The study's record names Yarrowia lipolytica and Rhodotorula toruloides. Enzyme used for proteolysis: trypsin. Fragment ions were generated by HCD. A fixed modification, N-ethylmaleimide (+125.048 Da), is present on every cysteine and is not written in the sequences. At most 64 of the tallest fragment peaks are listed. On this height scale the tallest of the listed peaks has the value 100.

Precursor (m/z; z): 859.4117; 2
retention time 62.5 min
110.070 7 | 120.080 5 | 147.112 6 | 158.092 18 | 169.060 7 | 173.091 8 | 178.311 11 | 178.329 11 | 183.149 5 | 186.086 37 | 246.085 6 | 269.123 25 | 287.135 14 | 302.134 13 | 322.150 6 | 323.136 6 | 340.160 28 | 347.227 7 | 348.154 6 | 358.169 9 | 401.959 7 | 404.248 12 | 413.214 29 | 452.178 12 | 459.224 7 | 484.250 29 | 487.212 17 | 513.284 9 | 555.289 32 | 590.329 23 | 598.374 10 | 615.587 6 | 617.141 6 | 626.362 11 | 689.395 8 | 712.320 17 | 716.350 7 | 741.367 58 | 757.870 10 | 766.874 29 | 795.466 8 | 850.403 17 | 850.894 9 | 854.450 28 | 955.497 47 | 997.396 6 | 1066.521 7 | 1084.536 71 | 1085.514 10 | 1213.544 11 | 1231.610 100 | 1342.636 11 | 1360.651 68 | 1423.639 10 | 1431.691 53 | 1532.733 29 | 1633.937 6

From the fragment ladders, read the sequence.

In neutral form, the 2+ precursor at m/z 859.4117 has a mass of 1716.809 Da.

y series, read from the C-terminus, beginning at water plus a proton (19.018):
y1 147.112: +128.094 = K
y3 413.214: +266.102 = possibly E + H (order not shown)
y4 484.250: +71.036 = A
y5 555.289: +71.039 = A
y6 741.367: +186.078 = W
y7 854.450: +113.083 = L/I
y8 955.497: +101.047 = T
y9 1084.536: +129.039 = E
y10 1231.610: +147.074 = F
y11 1360.651: +129.041 = E
y12 1431.691: +71.040 = A
y13 1532.733: +101.042 = T
From the last y ion to the intact peptide (MH+): 185.08 = possibly A + N, or G + Q (order not shown)

b series from the N-terminal end, starting value H+ (1.007):
b2 186.086: +185.079 = possibly A + N, or G + Q (order not shown)
b3 287.135: +101.049 = T
b4 358.169: +71.034 = A
b5 487.212: +129.043 = E

What the steps support is [gap 185.079]TAEFETLWAA[gap 266.102]K; they leave the rest open. Read L as L or I.

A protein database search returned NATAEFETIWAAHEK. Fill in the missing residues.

- NA: calculated 185.080, observed 185.079
- HE: calculated 266.102, observed 266.102
Whole peptide: calculated 1716.811 Da, measured 1716.809.

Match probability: 0.99
Ion assignments: 110.070 immonium H | 120.080 immonium F | 147.112 y_1 | 158.092 a_2 | 169.060 b_2-NH3 | 173.091 int. AT | 186.086 b_2 | 269.123 b_3-H2O | 287.135 b_3 | 302.134 int. TAE | 340.160 b_4-H2O | 348.154 int. AEF | 358.169 b_4 | 413.214 y_3 | 484.250 y_4 | 487.212 b_5 | 555.289 y_5 | 716.350 y_12^2 | 741.367 y_6 | 757.870 y_13-H2O^2 | 766.874 y_13^2 | 850.403 p-H2O^2 | 850.894 p-NH3^2 | 854.450 y_7 | 955.497 y_8 | 1066.521 y_9-H2O | 1084.536 y_9 | 1231.610 y_10 | 1342.636 y_11-H2O | 1360.651 y_11 | 1431.691 y_12 | 1532.733 y_13